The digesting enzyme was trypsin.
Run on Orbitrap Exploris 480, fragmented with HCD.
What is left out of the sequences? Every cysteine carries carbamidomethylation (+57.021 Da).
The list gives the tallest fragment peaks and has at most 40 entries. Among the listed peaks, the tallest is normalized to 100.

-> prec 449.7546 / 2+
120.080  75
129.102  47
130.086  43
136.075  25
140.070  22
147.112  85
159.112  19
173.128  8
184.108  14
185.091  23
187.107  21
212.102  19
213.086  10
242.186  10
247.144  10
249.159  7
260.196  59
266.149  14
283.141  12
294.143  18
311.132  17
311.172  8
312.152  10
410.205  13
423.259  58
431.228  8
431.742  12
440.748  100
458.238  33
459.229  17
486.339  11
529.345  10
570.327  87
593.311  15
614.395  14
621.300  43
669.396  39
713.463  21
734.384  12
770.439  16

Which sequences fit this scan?
* QTVFYLK (0.99)

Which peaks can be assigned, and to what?
m/z 120.080: immonium F
m/z 129.102: y1-H2O
m/z 130.086: y1-NH3
m/z 136.075: immonium Y
m/z 147.112: y1
m/z 212.102: b2-H2O
m/z 213.086: b2-NH3
m/z 242.186: y2-H2O
m/z 247.144: internal VF
m/z 260.196: y2
m/z 311.172: b3-H2O
m/z 312.152: b3-NH3
m/z 410.205: internal VFY
m/z 423.259: y3
m/z 440.748: precursor-H2O++
m/z 458.238: b4-H2O
m/z 570.327: y4
m/z 621.300: b5-H2O
m/z 669.396: y5
m/z 734.384: b6-H2O
m/z 770.439: y6